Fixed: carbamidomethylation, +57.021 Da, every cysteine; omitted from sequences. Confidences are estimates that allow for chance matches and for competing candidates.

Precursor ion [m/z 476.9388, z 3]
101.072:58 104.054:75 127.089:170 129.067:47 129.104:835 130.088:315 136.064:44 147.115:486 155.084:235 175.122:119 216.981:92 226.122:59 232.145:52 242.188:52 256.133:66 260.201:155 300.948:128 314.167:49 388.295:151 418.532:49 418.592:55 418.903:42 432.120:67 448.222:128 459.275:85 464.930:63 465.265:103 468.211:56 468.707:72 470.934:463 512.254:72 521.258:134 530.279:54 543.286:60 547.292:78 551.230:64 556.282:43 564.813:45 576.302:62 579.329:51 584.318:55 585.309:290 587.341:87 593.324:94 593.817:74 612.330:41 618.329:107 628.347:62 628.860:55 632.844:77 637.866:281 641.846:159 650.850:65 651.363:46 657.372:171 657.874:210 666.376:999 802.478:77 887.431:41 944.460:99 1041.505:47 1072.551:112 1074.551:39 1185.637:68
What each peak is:
* 147.115 = y1 +K
* 260.201 = y2 +I
* 388.295 = y3 +K
* 802.478 = y7
* 587.341 = y10^2 +NTR
* 637.866 = y11^2 +T
* 666.376 = y12^2 +G
* 155.084 = b2 +PG
* 256.133 = b3 +T
* 314.167 = b6^2 +NTR
* 1041.505 = b10
* 521.258 = b10^2
* 585.309 = b11^2 +K
* 641.846 = b12^2 +I
* 129.104 = y1-18
* 130.088 = y1-17
* 242.188 = y2-18
* 628.860 = y11-18^2
* 657.372 = y12-18^2
* 512.254 = b10-18^2
* 576.302 = b11-18^2
* 632.844 = b12-18^2
* 127.089 = a2
* 470.934 = precursor-18^3
* 543.286 = internal PTTDK
* 657.874 = y12-18^2 13C
Peptide candidates:
#1 PGTNTRPTTDKIK, 0.99
Modified residues: none
Theoretical neutral mass: 1427.7732 Da
Error: +14.9 ppm
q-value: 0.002
Precursor neutral mass: 1427.795 Da
Order not fixed by the main ion series: N4-R6, P7-D10

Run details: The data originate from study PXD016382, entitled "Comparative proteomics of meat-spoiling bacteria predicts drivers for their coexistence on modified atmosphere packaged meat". Sample conditions: material: bacterial cells; medium: meat simulation medium; time: exponential growth phase. Protease for the digest: trypsin. Instrument: Q Exactive HF-X, HCD.